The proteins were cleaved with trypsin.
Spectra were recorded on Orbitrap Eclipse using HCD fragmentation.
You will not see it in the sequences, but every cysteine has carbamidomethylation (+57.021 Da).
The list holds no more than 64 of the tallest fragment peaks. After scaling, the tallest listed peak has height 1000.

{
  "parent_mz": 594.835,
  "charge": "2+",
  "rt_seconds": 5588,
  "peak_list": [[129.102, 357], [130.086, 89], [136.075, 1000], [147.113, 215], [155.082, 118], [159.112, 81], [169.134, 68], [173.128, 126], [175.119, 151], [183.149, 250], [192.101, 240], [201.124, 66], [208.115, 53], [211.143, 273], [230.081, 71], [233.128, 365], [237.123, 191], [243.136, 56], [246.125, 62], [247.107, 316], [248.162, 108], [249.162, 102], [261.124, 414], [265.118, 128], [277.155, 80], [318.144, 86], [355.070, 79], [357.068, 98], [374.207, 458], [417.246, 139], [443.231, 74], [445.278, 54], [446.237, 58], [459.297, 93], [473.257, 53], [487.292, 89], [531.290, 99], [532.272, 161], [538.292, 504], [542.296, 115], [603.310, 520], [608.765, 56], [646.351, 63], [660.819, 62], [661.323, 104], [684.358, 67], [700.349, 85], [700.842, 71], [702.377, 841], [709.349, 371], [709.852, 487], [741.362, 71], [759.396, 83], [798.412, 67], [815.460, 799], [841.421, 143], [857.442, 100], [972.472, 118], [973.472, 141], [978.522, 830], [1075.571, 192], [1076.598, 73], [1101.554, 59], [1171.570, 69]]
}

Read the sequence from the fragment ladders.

The precursor has m/z 594.835 and charge 2+, which gives a neutral mass of 1187.655 Da.

y ladder (C-terminus first), start = water + proton (19.018):
y1 175.119: +156.101 = R
y3 417.246: +242.127 = a gap (could be E + L/I, or K + N, in either order)
y4 532.272: +115.026 = D
y5 603.310: +71.038 = A
y6 702.377: +99.067 = V
y7 815.460: +113.083 = L/I
y8 978.522: +163.062 = Y
y9 1075.571: +97.049 = P
Remaining mass between the last y ion and MH+: 113.09 = L/I

b series read N-terminus first; origin at a proton (1.007):
b2 211.143: +210.136 = a gap (could be L/I + P, in either order)
b3 374.207: +163.064 = Y
b4 487.292: +113.085 = L/I

Together the steps give LPYLVAD[gap 242.127]R, with each open stretch written as its mass. I and L are not distinguished.

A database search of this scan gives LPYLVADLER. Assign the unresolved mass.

The gap of 242.127 is LE, calculated 242.127.
Calculated mass 1187.655 Da; observed 1187.655 Da.

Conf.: 0.99
Peak annotations: imm Y (136.08); y1 (175.12); a2 (183.15); b2 (211.14); internal PY-CO (233.13); internal LE (243.14); internal PY (261.12); internal YL (277.16); b3 (374.21); y3 (417.25); a4 (459.30); b4 (487.29); y4 (532.27); y9++ (538.29); y5 (603.31); y6-H2O (684.36); y6 (702.38); y7 (815.46); y8 (978.52); y9 (1075.57)